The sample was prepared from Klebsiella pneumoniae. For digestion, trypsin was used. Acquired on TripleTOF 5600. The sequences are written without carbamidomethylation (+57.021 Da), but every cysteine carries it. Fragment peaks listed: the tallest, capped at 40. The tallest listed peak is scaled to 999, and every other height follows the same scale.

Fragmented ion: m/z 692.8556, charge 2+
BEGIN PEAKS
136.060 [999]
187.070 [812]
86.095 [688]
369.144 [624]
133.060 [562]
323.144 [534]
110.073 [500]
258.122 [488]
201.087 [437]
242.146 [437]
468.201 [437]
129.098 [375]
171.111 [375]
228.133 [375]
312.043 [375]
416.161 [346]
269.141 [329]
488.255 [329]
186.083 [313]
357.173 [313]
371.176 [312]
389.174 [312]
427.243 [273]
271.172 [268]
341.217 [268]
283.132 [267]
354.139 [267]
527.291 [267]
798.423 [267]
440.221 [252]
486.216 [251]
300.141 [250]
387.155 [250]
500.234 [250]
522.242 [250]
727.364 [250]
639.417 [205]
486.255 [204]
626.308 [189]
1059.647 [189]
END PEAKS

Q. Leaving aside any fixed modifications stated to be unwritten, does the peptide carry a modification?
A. Negative.

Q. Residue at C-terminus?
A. Asparagine, symbol N.

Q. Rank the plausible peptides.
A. EAADVLQVAVQGAN [98%]

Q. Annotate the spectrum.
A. y1 133.060; y4 389.174; y5 488.255; b2 201.087; b4 387.155; b5 486.216; b7 727.364; y2-17 187.070; b4-18 369.144; b5-18 468.201; int VLQ 341.217; int AADV 357.173; Imm-L/I 86.095

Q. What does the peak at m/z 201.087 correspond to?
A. The peak at m/z 201.087 is the ion b2, which here means the first 2 residues (EA), charge 1+.

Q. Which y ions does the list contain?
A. y1, y4 and y5.